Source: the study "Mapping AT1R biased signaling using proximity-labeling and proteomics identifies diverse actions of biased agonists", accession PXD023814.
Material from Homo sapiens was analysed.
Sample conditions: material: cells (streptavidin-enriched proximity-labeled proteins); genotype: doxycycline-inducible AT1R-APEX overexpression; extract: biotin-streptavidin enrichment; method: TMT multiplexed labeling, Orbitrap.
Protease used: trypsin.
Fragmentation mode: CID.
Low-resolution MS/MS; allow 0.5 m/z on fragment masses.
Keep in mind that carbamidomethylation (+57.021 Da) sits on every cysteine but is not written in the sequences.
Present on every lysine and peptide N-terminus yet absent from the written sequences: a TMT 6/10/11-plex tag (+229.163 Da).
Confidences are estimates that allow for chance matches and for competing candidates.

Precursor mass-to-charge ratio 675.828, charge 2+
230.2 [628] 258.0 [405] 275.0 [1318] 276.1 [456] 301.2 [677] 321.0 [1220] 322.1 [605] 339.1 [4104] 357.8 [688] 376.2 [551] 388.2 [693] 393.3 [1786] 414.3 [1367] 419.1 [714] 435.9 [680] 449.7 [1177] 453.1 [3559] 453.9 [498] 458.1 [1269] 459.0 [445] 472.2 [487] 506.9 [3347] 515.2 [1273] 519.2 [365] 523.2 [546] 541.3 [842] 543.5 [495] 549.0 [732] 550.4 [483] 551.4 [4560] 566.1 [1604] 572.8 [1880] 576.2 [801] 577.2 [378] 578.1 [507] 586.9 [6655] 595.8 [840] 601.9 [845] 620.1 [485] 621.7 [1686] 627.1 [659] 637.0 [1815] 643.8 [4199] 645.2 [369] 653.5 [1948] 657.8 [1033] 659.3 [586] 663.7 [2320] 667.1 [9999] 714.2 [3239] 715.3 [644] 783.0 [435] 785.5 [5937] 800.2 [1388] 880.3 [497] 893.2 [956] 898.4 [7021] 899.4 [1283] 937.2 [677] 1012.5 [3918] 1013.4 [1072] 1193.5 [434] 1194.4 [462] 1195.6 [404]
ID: AIHYALNCC (high)
Modifications: only the fixed ones; Elemental formula: C55[13C]4H92N15[15N]O16S2; Explained intensity: 68%; Bond coverage: 8 of 8; Protein: CD9 antigen (CD9, P21926); Position in protein: 145-153
Fragment assignments: precursor-H2O 2+ = 667.1; b6 = 898.4; b8 2+ = 586.9; b5 = 785.5; b3 = 551.4; y2 = 339.1; b7 = 1012.5; y3 = 453.1; b7 2+ = 506.9; b4 = 714.2; y5 = 637.0; b5 2+ = 393.3; y4 = 566.1; y6 = 800.2; b2 = 414.3; b6 isotope = 899.4; y2-H2O = 321.0; b6 2+ = 449.7; b7 isotope = 1013.4; y4-NH3 = 549.0; y3-NH3 = 435.9; b1 = 301.2; y7 = 937.2; b4 isotope = 715.3; a3 = 523.2; y3 isotope = 453.9; b6-H2O = 880.3; y5-NH3 = 620.1